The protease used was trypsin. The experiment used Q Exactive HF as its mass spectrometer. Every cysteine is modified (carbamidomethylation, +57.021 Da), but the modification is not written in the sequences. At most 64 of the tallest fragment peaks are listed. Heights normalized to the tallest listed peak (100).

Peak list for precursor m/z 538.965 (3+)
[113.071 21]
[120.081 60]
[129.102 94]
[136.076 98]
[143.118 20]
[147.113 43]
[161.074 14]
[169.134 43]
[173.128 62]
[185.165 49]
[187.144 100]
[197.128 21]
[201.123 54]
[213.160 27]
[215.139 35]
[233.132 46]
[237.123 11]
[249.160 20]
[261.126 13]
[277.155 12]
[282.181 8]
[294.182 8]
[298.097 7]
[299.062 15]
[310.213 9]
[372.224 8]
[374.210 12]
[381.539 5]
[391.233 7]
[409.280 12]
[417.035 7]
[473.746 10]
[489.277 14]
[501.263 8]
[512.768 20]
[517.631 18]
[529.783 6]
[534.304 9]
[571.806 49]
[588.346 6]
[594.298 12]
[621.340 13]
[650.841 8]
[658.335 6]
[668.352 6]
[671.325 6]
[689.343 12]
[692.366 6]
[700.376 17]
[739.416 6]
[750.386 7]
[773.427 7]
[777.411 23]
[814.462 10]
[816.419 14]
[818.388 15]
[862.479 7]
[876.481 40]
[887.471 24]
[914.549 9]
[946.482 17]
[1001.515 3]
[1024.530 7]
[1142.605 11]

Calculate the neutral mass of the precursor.
1613.873 Da, where the mass equals 3 times (m/z − 1.00728).

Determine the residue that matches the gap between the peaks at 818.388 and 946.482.
Gap 128.094: lysine (K), residue mass 128.095.

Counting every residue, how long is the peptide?
Peptide length = 14 residues.

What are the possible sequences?
M(+15.99)IIVPVKEGENIEK
Match confidence: 0.99
Next best: none found

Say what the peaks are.
129.102  y1-H2O
147.113  y1
197.128  b2-CH4SO
233.132  a2
261.126  b2
310.213  b3-CH4SO
374.210  b3
409.280  b4-CH4SO
473.746  y8(2+)
517.631  precursor-CH4SO(3+)
571.806  y10(2+)
621.340  y11(2+)
689.343  y6
818.388  y7
946.482  y8
1142.605  y10

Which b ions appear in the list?
b2 and b3.

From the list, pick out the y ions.
y1, y6, y7, y8, y10 and y11.

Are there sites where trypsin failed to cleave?
1 skipped, after K7.

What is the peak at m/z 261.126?
Identity of m/z 261.126: b2 - the first 2 residues (MI), charge 1+.